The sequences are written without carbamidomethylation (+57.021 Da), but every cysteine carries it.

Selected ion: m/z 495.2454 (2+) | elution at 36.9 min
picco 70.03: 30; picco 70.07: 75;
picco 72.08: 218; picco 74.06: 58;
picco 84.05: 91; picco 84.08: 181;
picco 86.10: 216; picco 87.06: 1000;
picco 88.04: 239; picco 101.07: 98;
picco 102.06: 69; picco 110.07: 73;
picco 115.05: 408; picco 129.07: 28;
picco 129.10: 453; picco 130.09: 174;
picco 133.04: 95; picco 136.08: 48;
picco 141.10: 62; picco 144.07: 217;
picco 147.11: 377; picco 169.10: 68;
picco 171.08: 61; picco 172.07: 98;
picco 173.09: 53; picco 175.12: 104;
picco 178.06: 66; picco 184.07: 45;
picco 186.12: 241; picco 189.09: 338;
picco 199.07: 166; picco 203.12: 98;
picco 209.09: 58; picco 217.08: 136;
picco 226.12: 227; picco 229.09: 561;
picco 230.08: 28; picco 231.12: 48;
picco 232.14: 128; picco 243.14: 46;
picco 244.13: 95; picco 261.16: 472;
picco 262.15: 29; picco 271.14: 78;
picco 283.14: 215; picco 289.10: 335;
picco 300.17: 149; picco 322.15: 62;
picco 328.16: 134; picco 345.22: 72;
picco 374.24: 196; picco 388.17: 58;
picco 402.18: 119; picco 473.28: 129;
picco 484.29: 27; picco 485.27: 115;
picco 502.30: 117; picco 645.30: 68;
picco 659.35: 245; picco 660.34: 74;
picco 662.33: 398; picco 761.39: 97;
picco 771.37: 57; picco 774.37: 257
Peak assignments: y1 at 147.11 | y2 at 261.16 | y3 at 374.24 | y4 at 502.30 | y5 at 662.33 | y6 at 761.39 | b2 at 115.05 | b3 at 229.09 | b4 at 328.16 | y1-18 at 129.10 | y1-17 at 130.09 | y2-18 at 243.14 | y2-17 at 244.13 | y4-18 at 484.29 | y4-17 at 485.27 | y5-17 at 645.30 | a2 at 87.06 | a4 at 300.17 | internal GN at 172.07 | internal GNV at 271.14 | internal CQ at 289.10 | internal VCQ at 388.17 | internal CQI at 402.18 | imm. V at 72.08 | imm. Q-17 at 84.05 | imm. K-17 at 84.08 | imm. L/I at 86.10 | imm. Q at 101.07 | imm. C(cam) at 133.04
Proposed peptide: GGNVCQINK (confidence 0.99)
Precursor error: +0.2 ppm | Bonds covered: 7 of 8 | Neutral mass: 988.476 Da | Order not shown by the fragments: none

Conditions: The sample originates from Glycine max. The sample: material: leaf; setting: growth chamber, vermiculite; time: 28 days after planting. Proteins were cut into peptides with trypsin. For these measurements the instrument was Q Exactive HF.